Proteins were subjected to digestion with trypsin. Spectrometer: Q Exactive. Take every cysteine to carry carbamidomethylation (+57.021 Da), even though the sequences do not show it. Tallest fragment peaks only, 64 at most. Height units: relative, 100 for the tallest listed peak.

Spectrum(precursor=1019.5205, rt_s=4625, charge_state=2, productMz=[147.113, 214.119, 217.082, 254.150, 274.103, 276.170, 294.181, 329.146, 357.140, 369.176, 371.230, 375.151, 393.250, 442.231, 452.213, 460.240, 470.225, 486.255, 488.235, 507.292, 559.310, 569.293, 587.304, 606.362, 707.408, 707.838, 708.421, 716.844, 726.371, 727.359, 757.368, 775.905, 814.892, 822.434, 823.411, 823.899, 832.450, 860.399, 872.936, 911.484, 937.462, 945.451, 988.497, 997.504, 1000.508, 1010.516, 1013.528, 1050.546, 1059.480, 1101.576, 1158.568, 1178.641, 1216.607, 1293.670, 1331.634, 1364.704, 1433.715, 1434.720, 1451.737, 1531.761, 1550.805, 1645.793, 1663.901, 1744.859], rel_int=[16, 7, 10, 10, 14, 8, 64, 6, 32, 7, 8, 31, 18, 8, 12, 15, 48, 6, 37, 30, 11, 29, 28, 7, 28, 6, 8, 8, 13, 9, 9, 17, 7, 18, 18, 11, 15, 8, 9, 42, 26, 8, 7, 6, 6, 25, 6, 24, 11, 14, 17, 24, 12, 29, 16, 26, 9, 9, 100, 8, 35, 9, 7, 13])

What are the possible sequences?
#1 TDGTLVSADKIDDTVNVFK (99%)

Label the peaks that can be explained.
1451.737 is y13+ | 294.181 is y2+ | 470.225 is b5-H2O+ | 911.484 is y17++ | 488.235 is b5+ | 1550.805 is y14+ | 357.140 is b4-H2O+ | 375.151 is b4+ | 507.292 is y4+ | 569.293 is b6-H2O+ | 1293.670 is y11+ | 707.408 is y6+ | 587.304 is b6+ | 1364.704 is y12+ | 937.462 is y8+ | 1010.516 is precursor-H2O++ | 1178.641 is y10+ | 1050.546 is y9+ | 393.250 is y3+ | 822.434 is y7+ | 775.905 is y14++ | 147.113 is y1+ | 1331.634 is b13+ | 832.450 is y15++ | 460.240 is a5+ | 274.103 is b3+ | 1101.576 is b11+ | 1744.859 is b17+ | 726.371 is y13++ | 1216.607 is b12+ | 559.310 is a6+ | 217.082 is b2+ | 727.359 is b8-H2O+ | 872.936 is b17++ | 1645.793 is b16+ | 1434.720 is y13-NH3+ | 757.368 is b15-H2O++ | 1433.715 is y13-H2O+ | 1531.761 is b15+ | 276.170 is y2-H2O+ | 860.399 is b9+ | 716.844 is b14++ | 371.230 is internal-GTLV | 1663.901 is y15+ | 214.119 is internal-VN | 988.497 is b10+ | 606.362 is y5+ | 814.892 is b16-NH3++ | 707.838 is b14-H2O++

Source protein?
Methanol dehydrogenase (LMG27198_46080, A0A9W6LUK1, Methylocystis echinoides), residues 368 to 386 (other genes whose proteins hold it: 3).

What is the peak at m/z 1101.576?
It is b11+ at m/z 1101.576: the first 11 residues (TDGTLVSADKI), charge 1+.

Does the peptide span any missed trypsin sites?
1: after K10.

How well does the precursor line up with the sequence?
Using the theoretical m/z of 1019.5206, one obtains an error of -0.1 ppm.